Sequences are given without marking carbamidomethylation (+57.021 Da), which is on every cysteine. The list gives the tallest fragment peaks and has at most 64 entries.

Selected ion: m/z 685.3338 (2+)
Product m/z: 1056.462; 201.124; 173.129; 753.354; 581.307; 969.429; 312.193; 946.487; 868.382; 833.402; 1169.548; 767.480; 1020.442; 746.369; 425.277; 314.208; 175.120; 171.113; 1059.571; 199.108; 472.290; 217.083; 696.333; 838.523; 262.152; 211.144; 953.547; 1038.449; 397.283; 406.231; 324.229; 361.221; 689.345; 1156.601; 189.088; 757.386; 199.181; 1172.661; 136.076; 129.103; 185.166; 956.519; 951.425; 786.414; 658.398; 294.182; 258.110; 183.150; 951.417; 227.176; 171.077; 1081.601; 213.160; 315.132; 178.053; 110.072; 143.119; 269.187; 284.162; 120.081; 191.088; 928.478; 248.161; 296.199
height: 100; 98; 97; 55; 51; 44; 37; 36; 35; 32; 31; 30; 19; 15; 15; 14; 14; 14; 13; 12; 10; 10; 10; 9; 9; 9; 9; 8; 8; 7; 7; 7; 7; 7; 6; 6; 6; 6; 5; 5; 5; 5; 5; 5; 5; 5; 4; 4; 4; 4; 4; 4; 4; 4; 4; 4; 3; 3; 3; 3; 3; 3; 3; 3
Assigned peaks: 136.08 is Imm-Y, 171.08 is internal ST-H2O, 173.13 is a2, 175.12 is y1, 189.09 is internal ST, 199.18 is internal LL-CO, 201.12 is b2, 217.08 is internal TD, 227.18 is internal LL, 262.15 is y2, 296.20 is b3-H2O, 314.21 is b3, 361.22 is y3, 581.31 is y5, 696.33 is y6, 753.35 is y7, 868.38 is y8, 951.42 is y9-H2O, 969.43 is y9, 1038.45 is y10-H2O, 1056.46 is y10, 1169.55 is y11
Best hit: SLLSTDGDGYVSR
Estimated confidence: almost certain, 99%
Mods: none
Explained intensity: 61%
Bonds covered: 10 of 12
Protein: DUF1876 domain-containing protein (SRIMR7_18585, A0ABY3Z264)
Residues: 26-38
Measured neutral mass: 1368.653 Da

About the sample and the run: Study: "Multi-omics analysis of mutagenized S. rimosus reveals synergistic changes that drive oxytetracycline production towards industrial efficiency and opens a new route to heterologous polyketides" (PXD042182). Sample from Streptomyces rimosus subsp. rimosus. Glass-bead lysis in ammonium bicarbonate, trifluoroethanol, DTT/iodoacetamide, trypsin digestion, SepPak cleanup; nanoLC C18 67 min gradient on Q Exactive Plus, data-dependent top 10 HCD; MaxQuant label-free quantification. Conditions of this sample: material: cells. Enzyme: trypsin. Multiply charged fragments may be listed at their singly charged m/z, since the data were charge-deconvoluted.